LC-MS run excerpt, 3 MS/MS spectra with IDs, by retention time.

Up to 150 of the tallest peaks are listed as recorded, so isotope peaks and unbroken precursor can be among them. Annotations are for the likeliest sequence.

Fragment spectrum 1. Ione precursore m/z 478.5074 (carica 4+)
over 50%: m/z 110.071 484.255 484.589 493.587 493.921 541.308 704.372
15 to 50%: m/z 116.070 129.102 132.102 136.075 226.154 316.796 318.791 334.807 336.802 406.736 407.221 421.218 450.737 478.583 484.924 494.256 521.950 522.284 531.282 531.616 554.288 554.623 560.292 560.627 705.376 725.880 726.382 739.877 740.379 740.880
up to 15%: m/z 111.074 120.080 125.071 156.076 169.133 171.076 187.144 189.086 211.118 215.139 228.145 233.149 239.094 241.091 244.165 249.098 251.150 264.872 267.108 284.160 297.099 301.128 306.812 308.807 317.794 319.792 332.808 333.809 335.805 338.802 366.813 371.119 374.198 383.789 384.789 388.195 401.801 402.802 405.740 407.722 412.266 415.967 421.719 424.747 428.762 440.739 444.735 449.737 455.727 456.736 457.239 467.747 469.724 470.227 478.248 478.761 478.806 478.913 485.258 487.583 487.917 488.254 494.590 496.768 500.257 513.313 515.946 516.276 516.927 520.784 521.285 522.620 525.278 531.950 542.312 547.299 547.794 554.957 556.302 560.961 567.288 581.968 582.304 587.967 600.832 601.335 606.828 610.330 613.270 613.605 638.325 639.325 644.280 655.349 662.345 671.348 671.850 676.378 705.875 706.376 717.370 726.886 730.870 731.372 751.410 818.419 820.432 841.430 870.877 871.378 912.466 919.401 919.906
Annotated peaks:
mz,ion
132.102,y1 +L
233.149,y2 +T
421.719,y15(4+)
228.145,b2 +AR
412.266,b4 +LA
541.308,b5 +E
704.372,b6 +Y
841.430,b7 +H
421.218,b7(2+)
912.466,b8 +A
456.736,b8(2+)
520.784,b9(2+) +K
556.302,b10(2+) +A
606.828,b11(2+) +T
671.348,b12(2+) +E
739.877,b13(2+) +H
493.587,b13(3+)
531.282,b14(3+) +L
560.292,b15(3+) +S
215.139,y2-H2O
211.118,b2-NH3
547.299,b10-H2O(2+)
662.345,b12-H2O(2+)
730.870,b13-H2O(2+)
513.313,a5
676.378,a6
171.076,internal ST-H2O
189.086,internal ST
249.098,internal EH-H2O
251.150,internal HL
267.108,internal EH
301.128,internal YH
500.257,internal YHAK
110.071,H immonium
136.075,Y immonium
111.074,H immonium M+1
457.239,b8(2+) M+1
493.921,b13(3+) M+1
494.256,b13(3+) M+2
494.590,b13(3+) M+3
521.285,b9(2+) M+1
531.616,b14(3+) M+1
531.950,b14(3+) M+2
542.312,b5 M+1
560.627,b15(3+) M+1
560.961,b15(3+) M+2
671.850,b12(2+) M+1
705.376,b6 M+1
706.376,b6 M+2
731.372,b13-H2O(2+) M+1
740.379,b13(2+) M+1
740.880,b13(2+) M+2
Putative peptide: ARLAEYHAKATEHLSTL
Certainty: very strong
Mods: none
Formula: C84H135N25O26
Monoisotopic mass: 1910.0010 Da
Neutral mass: 1910.000 Da
Order taken from the database: A1-R2, L3-A4

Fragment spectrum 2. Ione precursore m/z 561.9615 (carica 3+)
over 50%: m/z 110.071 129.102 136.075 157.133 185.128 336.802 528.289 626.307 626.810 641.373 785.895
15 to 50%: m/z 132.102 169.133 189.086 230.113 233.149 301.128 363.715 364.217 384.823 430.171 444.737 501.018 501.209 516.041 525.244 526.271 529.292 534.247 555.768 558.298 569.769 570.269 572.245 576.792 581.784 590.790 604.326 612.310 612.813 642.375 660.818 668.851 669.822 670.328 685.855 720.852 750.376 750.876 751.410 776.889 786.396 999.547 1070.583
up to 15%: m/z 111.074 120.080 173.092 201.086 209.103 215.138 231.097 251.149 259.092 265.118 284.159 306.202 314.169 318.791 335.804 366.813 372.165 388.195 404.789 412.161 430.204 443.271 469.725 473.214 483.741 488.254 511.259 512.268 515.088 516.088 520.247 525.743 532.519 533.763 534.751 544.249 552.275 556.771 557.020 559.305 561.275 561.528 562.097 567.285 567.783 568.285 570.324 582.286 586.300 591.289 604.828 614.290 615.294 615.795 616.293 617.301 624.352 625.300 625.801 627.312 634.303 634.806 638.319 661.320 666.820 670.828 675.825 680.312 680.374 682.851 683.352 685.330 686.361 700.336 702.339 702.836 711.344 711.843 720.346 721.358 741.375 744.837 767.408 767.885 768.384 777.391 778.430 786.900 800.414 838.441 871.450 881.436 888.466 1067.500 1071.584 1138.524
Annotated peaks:
mz,ion
132.102,y1 +L
233.149,y2 +T
570.324,y5 +HLS
800.414,y7 +TE
871.450,y8 +A
999.547,y9 +K
1070.583,y10 +A
604.326,y11(2+) +H
685.855,y12(2+) +Y
750.376,y13(2+) +E
785.895,y14(2+) +A
185.128,b2 +LA
314.169,b3 +E
614.290,b5 +YH
685.330,b6 +A
626.307,b11(2+)
682.851,b12(2+) +L
776.889,b14(2+) +ST
215.138,y2-H2O
741.375,y13-H2O(2+)
767.885,b14-H2O(2+)
157.133,a2
586.300,a5
372.165,internal YHA
412.161,internal EYH-H2O
430.171,internal EYH
501.209,internal AEYH
110.071,H immonium
136.075,Y immonium
111.074,H immonium M+1
604.828,y11(2+) M+1
615.294,b5 M+1
626.810,b11(2+) M+1
627.312,b11(2+) M+2
683.352,b12(2+) M+1
686.361,y12(2+) M+1
750.876,y13(2+) M+1
768.384,b14-H2O(2+) M+1
777.391,b14(2+) M+1
786.396,y14(2+) M+1
786.900,y14(2+) M+2
1071.584,y10 M+1
Putative peptide: LAEYHAKATEHLSTL
Certainty: very strong
Mods: none
Formula: C75H118N20O24
Monoisotopic mass: 1682.8628 Da
Neutral mass: 1682.863 Da
Order taken from the database: T9-E10
Another precursor seems to contribute: DGTRKPVEEYANCHLARAPN (4+), giving y2 230.113, b4 430.204, y5 528.289, b5 558.298, y6 641.373, y7 778.430, y8 881.436

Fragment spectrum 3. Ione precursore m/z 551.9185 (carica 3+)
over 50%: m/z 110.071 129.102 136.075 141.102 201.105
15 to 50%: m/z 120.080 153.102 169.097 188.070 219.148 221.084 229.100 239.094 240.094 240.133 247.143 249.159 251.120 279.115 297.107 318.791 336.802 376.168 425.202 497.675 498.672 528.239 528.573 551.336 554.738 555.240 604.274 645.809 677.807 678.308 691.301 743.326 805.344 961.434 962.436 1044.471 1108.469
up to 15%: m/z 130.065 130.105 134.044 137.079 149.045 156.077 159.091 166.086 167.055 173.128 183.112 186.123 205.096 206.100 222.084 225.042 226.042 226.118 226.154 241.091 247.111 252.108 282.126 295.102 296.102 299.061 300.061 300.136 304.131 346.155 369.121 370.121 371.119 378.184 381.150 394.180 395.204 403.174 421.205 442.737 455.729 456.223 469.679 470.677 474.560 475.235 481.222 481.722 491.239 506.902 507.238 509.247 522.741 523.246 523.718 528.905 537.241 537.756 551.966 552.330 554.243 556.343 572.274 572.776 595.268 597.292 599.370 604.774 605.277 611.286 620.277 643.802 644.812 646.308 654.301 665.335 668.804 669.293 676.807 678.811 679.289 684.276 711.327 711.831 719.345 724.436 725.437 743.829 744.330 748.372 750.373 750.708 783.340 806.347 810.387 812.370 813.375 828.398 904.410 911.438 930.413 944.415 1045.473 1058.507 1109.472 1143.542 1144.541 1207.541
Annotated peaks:
mz,ion
134.044,y1 +D
297.107,y2 +Y
425.202,y3 +K
554.243,y4 +E
691.301,y5 +H
346.155,y5(2+)
805.344,y6 +N
403.174,y6(2+)
904.410,y7 +V
961.434,y8 +G
481.222,y8(2+)
1108.469,y9 +M[Oxidation]
554.738,y9(2+)
1207.541,y10 +V
604.274,y10(2+)
677.807,y11(2+) +F
743.326,y12(2+) +M
528.239,y13(3+) +P
169.097,b2 +AP
300.136,b3 +M
944.415,y8-NH3
1044.471,y9-CH4SO
522.741,y9-CH4SO(2+)
1143.542,y10-CH4SO
572.274,y10-CH4SO(2+)
595.268,y10-H2O(2+)
645.809,y11-CH4SO(2+)
668.804,y11-H2O(2+)
669.293,y11-NH3(2+)
711.327,y12-CH4SO(2+)
783.340,y13-NH3(2+)
282.126,b3-H2O
141.102,a2
304.131,internal VM[Oxidation]G
376.168,internal PMF
378.184,internal MFV
381.150,internal NHE
394.180,internal FVM[Oxidation]
395.204,internal HEK
421.205,internal EKY
475.235,internal PMFV
509.247,internal NHEK
679.289,internal PMFVM[Oxidation]G
110.071,H immonium
120.080,F immonium
136.075,Y immonium
137.079,Y immonium M+1
481.722,y8(2+) M+1
523.246,y9-CH4SO(2+) M+1
528.573,y13(3+) M+1
528.905,y13(3+) M+2
555.240,y9(2+) M+1
572.776,y10-CH4SO(2+) M+1
604.774,y10(2+) M+1
605.277,y10(2+) M+2
646.308,y11-CH4SO(2+) M+1
678.308,y11(2+) M+1
678.811,y11(2+) M+2
711.831,y12-CH4SO(2+) M+1
743.829,y12(2+) M+1
744.330,y12(2+) M+2
806.347,y6 M+1
962.436,y8 M+1
1045.473,y9-CH4SO M+1
1109.472,y9 M+1
1144.541,y10-CH4SO M+1
Putative peptide: APMFVM[Oxidation]GVNHEKYD
Certainty: very strong
Mods: oxidation on M6
Formula: C73H108N18O22S2
Monoisotopic mass: 1652.7327 Da
Neutral mass: 1652.734 Da
Order taken from the database: none

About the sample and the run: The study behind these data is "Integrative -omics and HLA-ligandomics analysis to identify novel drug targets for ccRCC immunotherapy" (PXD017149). The origin of the sample is Homo sapiens. Recorded for this sample: material: tumor tissue; clinical group: clear cell renal cell carcinoma; extract: HLA class II peptides (Tü39 and L243 immunoprecipitation). Data were acquired on peptides that had not been treated with a protease. Fragment spectra were generated by HCD and measured on LTQ Orbitrap.